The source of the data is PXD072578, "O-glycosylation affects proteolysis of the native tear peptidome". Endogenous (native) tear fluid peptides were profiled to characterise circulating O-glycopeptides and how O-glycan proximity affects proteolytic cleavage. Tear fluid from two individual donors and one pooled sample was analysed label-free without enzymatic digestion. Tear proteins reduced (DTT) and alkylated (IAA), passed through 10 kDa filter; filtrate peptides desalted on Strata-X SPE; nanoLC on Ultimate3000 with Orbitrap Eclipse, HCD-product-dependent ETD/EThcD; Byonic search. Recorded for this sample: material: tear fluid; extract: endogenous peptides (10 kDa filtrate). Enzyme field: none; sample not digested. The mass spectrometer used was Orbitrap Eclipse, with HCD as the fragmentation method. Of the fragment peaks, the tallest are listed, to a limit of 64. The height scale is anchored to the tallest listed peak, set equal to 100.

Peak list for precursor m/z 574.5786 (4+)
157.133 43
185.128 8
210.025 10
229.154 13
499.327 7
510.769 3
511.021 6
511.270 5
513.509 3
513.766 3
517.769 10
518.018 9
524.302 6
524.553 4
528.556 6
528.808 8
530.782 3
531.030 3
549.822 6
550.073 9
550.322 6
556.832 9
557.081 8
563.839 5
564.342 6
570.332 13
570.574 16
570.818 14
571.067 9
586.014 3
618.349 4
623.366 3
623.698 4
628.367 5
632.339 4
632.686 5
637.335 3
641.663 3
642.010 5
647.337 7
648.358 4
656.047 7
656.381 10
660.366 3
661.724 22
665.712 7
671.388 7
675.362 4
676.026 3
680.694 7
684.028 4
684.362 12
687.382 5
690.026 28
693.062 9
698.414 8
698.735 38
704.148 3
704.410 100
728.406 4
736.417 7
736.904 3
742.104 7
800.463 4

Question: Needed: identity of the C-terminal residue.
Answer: Residue: valine (V).

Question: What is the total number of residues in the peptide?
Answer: It contains 20 residues.

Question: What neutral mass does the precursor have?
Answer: Computed: 2294.285 Da. Method: (m/z − 1.00728) × 4.

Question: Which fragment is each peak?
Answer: 157.133 a2, 185.128 b2, 499.327 y9(2+), 528.556 y18(4+), 528.808 y18(4+) iso1, 556.832 y19(4+), 557.081 y19(4+) iso1, 563.839 y10(2+), 564.342 y10(2+) iso1, 570.332 prec-17(4+), 586.014 y15(3+), 623.698 y16(3+), 628.367 y11(2+), 661.724 y17(3+), 704.410 y18(3+), 736.417 y13(2+), 742.104 y19(3+), 800.463 y14(2+)

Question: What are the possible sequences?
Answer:
* AIQNLRKSEEEVAARRARVV (0.99)